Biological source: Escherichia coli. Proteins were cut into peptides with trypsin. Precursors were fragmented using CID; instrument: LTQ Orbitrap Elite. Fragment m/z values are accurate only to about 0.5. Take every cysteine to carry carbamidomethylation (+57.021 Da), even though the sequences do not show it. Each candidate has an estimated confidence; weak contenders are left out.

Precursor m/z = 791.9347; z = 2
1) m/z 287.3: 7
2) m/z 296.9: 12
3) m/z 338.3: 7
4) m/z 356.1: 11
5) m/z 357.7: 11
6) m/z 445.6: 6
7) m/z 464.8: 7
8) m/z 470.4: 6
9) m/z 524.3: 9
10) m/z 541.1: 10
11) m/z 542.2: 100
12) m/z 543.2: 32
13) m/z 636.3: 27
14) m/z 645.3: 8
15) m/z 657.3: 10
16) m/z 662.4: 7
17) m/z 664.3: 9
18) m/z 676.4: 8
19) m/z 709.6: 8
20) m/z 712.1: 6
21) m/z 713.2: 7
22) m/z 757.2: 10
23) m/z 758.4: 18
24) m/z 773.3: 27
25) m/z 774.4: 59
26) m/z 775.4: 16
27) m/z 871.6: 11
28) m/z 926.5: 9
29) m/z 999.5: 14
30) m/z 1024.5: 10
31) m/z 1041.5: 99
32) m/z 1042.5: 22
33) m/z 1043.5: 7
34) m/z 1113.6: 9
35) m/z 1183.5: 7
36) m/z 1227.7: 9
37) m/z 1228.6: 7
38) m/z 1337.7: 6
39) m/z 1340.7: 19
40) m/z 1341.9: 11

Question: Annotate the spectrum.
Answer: 542.2 y_5 | 657.3 y_6 +D | 758.4 y_7 +T | 871.6 y_8 +I | 999.5 y_9 +Q | 1113.6 y_10 +N | 1227.7 y_11 +N | 1340.7 y_12 +I | 356.1 b_3 +NKI | 470.4 b_4 +N | 926.5 b_8 | 1041.5 b_9 +D | 1337.7 b_12 +PAQ | 524.3 y_5-H2O | 338.3 b_3-H2O | 1024.5 b_9-NH3 | 543.2 y_5 13C | 1042.5 b_9 13C | 1228.6 y_11 13C | 1341.9 y_12 13C

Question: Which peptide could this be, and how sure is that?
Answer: {"NKINNQITDPAQVK": "99%"}